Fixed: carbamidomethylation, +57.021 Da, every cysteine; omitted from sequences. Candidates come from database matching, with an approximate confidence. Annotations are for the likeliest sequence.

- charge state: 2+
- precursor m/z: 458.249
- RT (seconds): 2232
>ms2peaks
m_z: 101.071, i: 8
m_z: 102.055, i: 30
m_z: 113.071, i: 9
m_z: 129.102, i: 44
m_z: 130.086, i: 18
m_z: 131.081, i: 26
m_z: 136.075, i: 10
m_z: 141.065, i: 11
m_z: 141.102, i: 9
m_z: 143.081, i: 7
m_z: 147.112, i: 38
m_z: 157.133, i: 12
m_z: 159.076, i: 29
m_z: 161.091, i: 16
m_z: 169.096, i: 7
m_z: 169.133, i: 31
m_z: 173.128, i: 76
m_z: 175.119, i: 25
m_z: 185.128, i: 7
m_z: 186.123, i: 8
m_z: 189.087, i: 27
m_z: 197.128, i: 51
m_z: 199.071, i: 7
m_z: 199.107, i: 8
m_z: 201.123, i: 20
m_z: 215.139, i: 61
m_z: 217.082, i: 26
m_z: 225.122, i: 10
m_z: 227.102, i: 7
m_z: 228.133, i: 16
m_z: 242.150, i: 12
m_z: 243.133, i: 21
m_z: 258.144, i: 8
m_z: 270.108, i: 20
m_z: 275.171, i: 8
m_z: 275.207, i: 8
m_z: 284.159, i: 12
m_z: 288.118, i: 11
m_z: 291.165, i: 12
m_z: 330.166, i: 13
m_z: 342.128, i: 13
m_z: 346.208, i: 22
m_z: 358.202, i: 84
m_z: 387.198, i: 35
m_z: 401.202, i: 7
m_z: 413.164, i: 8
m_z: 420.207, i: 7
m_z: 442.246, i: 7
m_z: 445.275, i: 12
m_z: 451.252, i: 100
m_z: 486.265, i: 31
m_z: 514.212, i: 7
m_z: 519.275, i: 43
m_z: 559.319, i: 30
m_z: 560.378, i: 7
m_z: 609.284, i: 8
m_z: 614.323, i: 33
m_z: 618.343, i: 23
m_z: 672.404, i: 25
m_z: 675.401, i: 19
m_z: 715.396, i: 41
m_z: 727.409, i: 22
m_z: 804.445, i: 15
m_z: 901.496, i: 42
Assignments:
- y1, 175.119
- y3, 387.198
- y4, 486.265
- y5, 614.323
- y6, 727.409
- b2, 189.087
- b3-H2O, 284.159
- a2, 161.091
- immonium Q, 101.071
Best candidate: TSLQVPDR [strong]
Molecular formula: C38H66N12O14; Theoretical neutral mass: 914.4821 Da; Bonds covered: 5 of 7; Protein: Malectin-like domain-containing protein (AXG93_1962s1620, A0A176WG82); Location: 426-433; Protein's organism: Marchantia polymorpha; Precursor neutral mass: 914.483 Da; Order taken from the database: T1-S2, P6-D7
Probable second peptide in the scan: SLPVVESGK, charge 2, m/z 458.26; its peaks: y1 147.112, b2 201.123, y3 291.165, y4 420.207, y5 519.275, y6 618.343, y7 715.396

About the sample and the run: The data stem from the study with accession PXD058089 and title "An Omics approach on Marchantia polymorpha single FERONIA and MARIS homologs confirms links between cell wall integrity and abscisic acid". The analysed material came from Marchantia polymorpha. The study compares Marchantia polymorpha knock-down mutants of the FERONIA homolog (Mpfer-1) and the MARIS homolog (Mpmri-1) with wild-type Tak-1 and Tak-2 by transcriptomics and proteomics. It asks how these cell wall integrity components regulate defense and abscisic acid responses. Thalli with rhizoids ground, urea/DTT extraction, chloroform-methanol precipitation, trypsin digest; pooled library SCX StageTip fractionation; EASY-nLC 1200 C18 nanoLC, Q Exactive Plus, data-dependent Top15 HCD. The sample: run type: fraction series; material: thallus with rhizoids; pooled conditions: Tak-1, Tak-2, Mpfer-1, Mpmri-1; extract: strong cation exchange fractionation; fraction: SCX fraction 5. Enzymatic digestion was performed using trypsin. Data were collected with HCD fragmentation on Q Exactive Plus.